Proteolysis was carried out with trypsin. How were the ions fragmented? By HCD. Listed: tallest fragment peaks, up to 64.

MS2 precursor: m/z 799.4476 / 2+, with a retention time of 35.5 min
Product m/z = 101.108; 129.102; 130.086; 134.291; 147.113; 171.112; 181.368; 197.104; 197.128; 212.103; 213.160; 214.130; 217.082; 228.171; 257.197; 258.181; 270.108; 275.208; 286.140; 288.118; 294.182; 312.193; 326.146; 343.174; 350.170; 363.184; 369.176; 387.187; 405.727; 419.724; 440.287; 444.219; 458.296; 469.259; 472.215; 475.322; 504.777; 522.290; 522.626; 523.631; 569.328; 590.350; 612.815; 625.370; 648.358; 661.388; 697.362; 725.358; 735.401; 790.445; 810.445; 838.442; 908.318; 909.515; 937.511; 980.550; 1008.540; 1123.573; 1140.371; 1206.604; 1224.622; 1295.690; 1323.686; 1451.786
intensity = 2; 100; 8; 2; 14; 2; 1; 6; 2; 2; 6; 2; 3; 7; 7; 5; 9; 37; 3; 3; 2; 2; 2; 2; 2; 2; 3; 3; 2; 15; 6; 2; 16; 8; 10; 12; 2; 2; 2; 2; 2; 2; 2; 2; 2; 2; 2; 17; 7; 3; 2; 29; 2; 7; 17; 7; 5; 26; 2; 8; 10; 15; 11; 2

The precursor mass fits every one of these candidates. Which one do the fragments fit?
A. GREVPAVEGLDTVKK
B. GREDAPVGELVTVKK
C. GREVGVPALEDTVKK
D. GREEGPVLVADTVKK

Option D. b and y ions matched: 15 for A, 12 for B, 13 for C and 21 for D.

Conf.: confident, 99%
Peak annotations: 101.108 imm K, 129.102 y1-H2O+, 130.086 y1-NH3+, 147.113 y1+, 171.112 int. VA, 197.104 b2-NH3+, 197.128 int. PV, 213.160 int. VL, 214.130 b2+, 217.082 int. DT, 228.171 int. VK, 257.197 y2-H2O+, 258.181 y2-NH3+, 270.108 int. ADT-H2O, 275.208 y2+, 286.140 int. VAD, 288.118 int. ADT, 326.146 b3-NH3+, 343.174 b3+, 363.184 b7++, 387.187 int. VADT, 419.724 b8++, 444.219 a4+, 458.296 y4-NH3+, 469.259 b9++, 472.215 b4+, 475.322 y4+, 504.777 b10++, 590.350 y5+, 612.815 b12++, 661.388 y6+, 697.362 a7+, 725.358 b7+, 790.445 p-H2O++, 810.445 a8+, 838.442 b8+, 909.515 a9+, 937.511 b9+, 980.550 a10+, 1008.540 b10+, 1123.573 b11+, 1206.604 b12-H2O+, 1224.622 b12+, 1295.690 a13+, 1323.686 b13+, 1451.786 b14+